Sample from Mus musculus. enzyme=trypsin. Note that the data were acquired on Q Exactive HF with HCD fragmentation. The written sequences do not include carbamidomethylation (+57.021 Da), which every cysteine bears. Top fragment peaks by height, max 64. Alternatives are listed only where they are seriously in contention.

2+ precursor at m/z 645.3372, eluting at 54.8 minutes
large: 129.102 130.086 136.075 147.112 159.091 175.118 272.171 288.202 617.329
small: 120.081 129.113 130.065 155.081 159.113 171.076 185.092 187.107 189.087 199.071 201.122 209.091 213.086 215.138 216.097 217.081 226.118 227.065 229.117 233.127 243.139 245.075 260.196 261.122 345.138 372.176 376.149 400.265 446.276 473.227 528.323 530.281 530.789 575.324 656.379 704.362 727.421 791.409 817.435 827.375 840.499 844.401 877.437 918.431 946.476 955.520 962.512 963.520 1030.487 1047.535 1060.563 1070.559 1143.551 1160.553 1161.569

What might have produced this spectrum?
KNTELEEWLK (confidence 0.99)

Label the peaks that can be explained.
129.102 → y1-H2O
130.086 → y1-NH3
147.112 → y1
159.091 → imm. W
226.118 → b2-NH3
260.196 → y2
345.138 → NTE internal
372.176 → ELE internal
446.276 → y3
473.227 → b4
575.324 → y4
704.362 → y5
817.435 → y6
827.375 → b7-NH3
844.401 → b7
946.476 → y7
1030.487 → b8
1047.535 → y8
1143.551 → b9
1161.569 → y9
Probably co-isolated: KPDYLPYAEDESVDDLAQQKPR [z=4] - y1 175.118, y2 272.171, y3 400.265, y4 528.323, b5 617.329, y5 656.379, y6 727.421, y7 840.499, b7 877.437, y9 1070.559